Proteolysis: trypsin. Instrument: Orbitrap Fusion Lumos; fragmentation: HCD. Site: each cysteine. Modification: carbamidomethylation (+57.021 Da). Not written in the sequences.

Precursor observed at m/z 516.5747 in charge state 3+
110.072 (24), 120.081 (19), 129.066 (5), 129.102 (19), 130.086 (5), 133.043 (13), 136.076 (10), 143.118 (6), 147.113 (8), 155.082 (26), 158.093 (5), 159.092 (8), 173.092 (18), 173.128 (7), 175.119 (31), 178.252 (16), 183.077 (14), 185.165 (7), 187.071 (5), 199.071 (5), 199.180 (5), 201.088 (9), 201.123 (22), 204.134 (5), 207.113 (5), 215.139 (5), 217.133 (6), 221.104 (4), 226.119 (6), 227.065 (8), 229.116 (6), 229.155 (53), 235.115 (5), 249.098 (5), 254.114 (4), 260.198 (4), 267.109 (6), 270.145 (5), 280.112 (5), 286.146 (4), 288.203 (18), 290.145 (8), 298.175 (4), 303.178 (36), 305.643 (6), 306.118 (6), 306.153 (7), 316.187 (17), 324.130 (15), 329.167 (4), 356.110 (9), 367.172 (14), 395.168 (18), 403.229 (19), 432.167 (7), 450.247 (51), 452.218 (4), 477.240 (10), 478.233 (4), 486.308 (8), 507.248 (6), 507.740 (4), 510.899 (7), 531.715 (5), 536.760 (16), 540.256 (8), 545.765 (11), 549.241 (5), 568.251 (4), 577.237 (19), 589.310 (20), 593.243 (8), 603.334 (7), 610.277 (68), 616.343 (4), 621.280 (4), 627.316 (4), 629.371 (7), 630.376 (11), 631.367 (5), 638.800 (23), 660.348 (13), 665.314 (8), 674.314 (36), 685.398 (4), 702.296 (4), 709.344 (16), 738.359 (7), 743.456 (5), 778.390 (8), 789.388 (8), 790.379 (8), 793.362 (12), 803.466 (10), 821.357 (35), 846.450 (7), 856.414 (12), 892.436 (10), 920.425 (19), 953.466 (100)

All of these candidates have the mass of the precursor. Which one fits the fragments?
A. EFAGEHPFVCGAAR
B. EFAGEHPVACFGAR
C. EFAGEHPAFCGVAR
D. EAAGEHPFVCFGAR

The answer is D. b and y ions with a match: 2 for A, 5 for B, 2 for C and 13 for D.

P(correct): 0.99
Peak labels:
m/z 110.072: imm. H
m/z 120.081: imm. F
m/z 129.066: AG internal
m/z 133.043: imm. C(cam)
m/z 158.093: y1-NH3
m/z 173.092: a2
m/z 175.119: y1
m/z 183.077: b2-H2O
m/z 187.071: GE internal
m/z 201.088: b2
m/z 249.098: EH-H2O internal
m/z 254.114: b3-H2O
m/z 267.109: EH internal
m/z 303.178: y3
m/z 305.643: y5 2+
m/z 306.118: GEH-H2O internal
m/z 324.130: GEH internal
m/z 395.168: AGEH internal
m/z 450.247: y4
m/z 477.240: y8 2+
m/z 510.899: prec-NH3 3+
m/z 545.765: y9 2+
m/z 577.237: b6-H2O
m/z 593.243: y5-NH3
m/z 610.277: y5
m/z 638.800: y11 2+
m/z 665.314: y12-H2O 2+
m/z 674.314: y12 2+
m/z 709.344: y6
m/z 821.357: b8-H2O
m/z 856.414: y7
m/z 920.425: b9-H2O
m/z 953.466: y8
Apparently also in the isolation window: EDEAWLDR [z=2] - y2 290.145, y3 403.229, y4 589.310, y5 660.348, y6 789.388